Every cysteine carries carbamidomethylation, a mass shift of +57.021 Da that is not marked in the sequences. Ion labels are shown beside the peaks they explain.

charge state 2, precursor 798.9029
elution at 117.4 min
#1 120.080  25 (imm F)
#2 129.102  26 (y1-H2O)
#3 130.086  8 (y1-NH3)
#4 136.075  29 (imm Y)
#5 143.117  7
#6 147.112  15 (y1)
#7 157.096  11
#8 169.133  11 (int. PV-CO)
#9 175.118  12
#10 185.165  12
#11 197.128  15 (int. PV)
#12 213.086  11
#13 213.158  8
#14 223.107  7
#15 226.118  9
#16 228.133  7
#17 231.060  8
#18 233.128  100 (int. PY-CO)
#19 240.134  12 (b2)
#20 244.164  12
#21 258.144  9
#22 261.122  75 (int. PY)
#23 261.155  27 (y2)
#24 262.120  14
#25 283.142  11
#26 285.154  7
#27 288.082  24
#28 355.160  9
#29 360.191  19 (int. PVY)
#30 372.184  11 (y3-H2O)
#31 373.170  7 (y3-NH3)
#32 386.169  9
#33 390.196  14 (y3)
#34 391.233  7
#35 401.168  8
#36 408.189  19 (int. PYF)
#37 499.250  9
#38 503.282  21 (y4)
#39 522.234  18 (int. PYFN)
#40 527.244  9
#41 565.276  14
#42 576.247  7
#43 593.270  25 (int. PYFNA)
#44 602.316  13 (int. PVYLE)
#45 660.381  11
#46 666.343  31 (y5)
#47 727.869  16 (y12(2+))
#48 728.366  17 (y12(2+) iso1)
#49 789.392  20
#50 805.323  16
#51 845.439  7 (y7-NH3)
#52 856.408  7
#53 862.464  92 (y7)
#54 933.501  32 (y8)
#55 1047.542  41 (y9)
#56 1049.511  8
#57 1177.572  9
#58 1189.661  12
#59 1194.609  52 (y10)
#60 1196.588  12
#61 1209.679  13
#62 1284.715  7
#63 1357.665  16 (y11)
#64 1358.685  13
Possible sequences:
1. [Carbamyl]-VPYFNAPVYLENK (confident, 99%)
Mods: carbamylation on the N-terminus
Molecular formula: C76H109N17O21
Calculated mass: 1595.7984 Da
Error: -4.5 ppm
Bond coverage: 11 of 12
Observed mass: 1595.791 Da

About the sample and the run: Species of origin: Homo sapiens. The peptides come from proteins digested with trypsin. How were the ions fragmented? By HCD.